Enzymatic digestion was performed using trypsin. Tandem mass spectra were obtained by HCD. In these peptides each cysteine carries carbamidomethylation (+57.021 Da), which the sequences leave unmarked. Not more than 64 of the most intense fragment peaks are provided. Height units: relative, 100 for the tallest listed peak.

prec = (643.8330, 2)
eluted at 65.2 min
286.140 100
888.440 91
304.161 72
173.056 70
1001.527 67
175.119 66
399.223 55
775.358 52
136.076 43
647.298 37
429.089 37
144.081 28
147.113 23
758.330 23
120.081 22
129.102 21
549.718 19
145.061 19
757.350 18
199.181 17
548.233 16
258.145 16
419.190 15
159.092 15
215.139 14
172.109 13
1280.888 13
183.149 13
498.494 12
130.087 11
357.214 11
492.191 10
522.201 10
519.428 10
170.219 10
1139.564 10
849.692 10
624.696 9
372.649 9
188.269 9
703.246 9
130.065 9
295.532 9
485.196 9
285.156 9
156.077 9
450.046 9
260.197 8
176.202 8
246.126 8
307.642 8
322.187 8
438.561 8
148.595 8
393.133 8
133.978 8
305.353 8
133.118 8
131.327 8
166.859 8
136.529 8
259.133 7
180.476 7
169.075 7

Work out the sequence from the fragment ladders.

At charge 2+, a precursor m/z of 643.8330 gives a neutral mass of 1285.651 Da.

Take water plus a proton (19.018) as the start and read the y series from the C-terminus:
y1 175.119: +156.101 = R
y2 304.161: +129.042 = E
y3 419.190: +115.029 = D
y4 548.233: +129.043 = E
y5 647.298: +99.065 = V
y6 775.358: +128.060 = Q
y7 888.440: +113.082 = L/I
y8 1001.527: +113.087 = L/I
End of the y ladder to MH+: 285.13 = a gap that fits E + R, or V + W (order open)

b series, reading in from the N-terminus, initial value a proton (1.007):
b 173.056: +172.049 = a gap that fits D + G (order open)
b 286.140: +113.084 = L/I
b 399.223: +113.083 = L/I

Putting the steps together: <172.049>LLLQVEDER. This is not a full sequence. Any L could be I.

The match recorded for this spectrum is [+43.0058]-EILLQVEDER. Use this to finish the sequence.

Gap 172.049 -> [+43.0058]-E (172.048)
Calculated mass 1285.651 Da; observed 1285.651 Da.

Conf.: firm, 99%
Labelled peaks: [(175.119, "y1 +R"), (304.161, "y2 +E"), (419.190, "y3 +D"), (548.233, "y4 +E"), (647.298, "y5 +V"), (775.358, "y6 +Q"), (888.440, "y7 +L"), (1001.527, "y8 +L"), (173.056, "b1 +[+43.0058]-E"), (286.140, "b2 +I"), (399.223, "b3 +L"), (757.350, "y6-H2O"), (758.330, "y6-NH3"), (145.061, "a1"), (258.145, "a2")]